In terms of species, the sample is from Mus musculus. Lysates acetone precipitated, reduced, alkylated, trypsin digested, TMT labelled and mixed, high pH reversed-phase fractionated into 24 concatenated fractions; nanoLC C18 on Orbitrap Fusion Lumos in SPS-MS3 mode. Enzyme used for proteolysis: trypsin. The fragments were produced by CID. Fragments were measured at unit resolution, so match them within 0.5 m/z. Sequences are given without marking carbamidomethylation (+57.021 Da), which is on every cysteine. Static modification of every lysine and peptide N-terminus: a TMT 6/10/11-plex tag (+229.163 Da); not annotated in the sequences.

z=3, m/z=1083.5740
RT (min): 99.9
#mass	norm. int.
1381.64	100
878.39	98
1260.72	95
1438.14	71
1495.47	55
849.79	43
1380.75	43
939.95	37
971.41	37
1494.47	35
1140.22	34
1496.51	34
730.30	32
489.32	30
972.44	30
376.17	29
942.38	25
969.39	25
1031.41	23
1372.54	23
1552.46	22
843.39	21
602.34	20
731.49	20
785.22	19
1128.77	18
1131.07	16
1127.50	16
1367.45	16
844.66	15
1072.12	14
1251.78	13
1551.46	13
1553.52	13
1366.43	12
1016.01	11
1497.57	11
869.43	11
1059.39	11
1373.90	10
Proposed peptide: IVETICNCFQGPQTDEGVQLQIIK - 99%
Precursor error: +0.5 ppm | Intensity explained: 49% | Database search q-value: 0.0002 | Source protein: Brefeldin A-inhibited guanine nucleotide-exchange protein 2 (Arfgef2, A2A5R2) | Protein positions: 118-141 | Organism: Mus musculus | Precursor neutral mass: 3247.700 Da | Order not fixed by the main ion series: I1-I5, C6-N7, P12-T14, D15-E16, G17-V18
Matched peaks: 376.17 (y1); 489.32 (y2); 602.34 (y3); 730.30 (y4); 731.49 (y4 13C); 785.22 (b5); 843.39 (y5); 849.79 (y13 2+); 869.43 (y14-NH3 2+ or y14-H2O 2+); 878.39 (y14 2+); 939.95 (b14 2+); 942.38 (y15 2+); 971.41 (y6); 1016.01 (y16 2+); 1031.41 (a7); 1059.39 (b7); 1127.50 (y8); 1366.43 (b9); 1380.75 (b22 2+); 1494.47 (b10); 1551.46 (b11)